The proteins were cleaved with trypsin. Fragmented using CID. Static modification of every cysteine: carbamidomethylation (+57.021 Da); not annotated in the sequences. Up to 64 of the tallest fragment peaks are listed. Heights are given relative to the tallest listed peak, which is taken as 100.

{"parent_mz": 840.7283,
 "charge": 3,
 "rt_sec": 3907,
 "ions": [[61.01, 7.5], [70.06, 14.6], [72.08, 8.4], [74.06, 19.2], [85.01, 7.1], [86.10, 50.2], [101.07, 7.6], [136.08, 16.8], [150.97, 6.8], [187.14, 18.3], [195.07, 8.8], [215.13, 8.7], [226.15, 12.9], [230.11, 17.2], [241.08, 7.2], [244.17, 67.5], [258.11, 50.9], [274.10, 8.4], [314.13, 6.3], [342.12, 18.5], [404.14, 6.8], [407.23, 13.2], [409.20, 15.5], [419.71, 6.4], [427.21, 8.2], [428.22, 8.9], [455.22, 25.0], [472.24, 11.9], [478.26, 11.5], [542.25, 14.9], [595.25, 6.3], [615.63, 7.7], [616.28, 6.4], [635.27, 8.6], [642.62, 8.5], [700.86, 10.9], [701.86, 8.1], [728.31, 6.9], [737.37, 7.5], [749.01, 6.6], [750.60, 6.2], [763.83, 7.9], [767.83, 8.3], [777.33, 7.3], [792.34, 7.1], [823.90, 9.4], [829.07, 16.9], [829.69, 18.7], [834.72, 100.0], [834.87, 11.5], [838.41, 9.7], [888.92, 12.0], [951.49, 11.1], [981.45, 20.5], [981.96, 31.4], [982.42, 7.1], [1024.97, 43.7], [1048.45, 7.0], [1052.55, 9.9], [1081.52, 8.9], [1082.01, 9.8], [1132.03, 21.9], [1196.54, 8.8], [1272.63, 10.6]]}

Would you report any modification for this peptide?
Modifications to report: none.

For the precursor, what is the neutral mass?
The calculation (m/z − 1.00728) × 3 returns 2519.163 Da.

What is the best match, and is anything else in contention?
{"QETLSGEEMDKGYTLTCVAYPK": "99%"}

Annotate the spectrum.
parent-18^3 at 834.72, y2 at 244.17, b2 at 258.11, Imm-L/I at 86.10, y18^2 at 1024.97, b4-17 at 455.22, y20^2 at 1132.03, y17^2 at 981.45, b3-17 at 342.12, a2 at 230.11, Imm-Y at 136.08, b5-17 at 542.25, Imm-P at 70.06, y3 at 407.23, b4 at 472.24, y4 at 478.26, y8 at 951.49, y12^2 at 700.86, y11 at 1272.63, y9 at 1052.55, y7 at 838.41, y14^2 at 823.90, y19^2 at 1081.52, y21^2 at 1196.54, Imm-V at 72.08, SGE internal at 274.10, a1 at 101.07, y6 at 737.37, b2-17 at 241.08, b19-18^2 at 1048.45, b7-17 at 728.31, b6 at 616.28, y7^2 at 419.71

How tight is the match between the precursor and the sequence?
m/z (calc) = 840.7259; error = +2.8 ppm.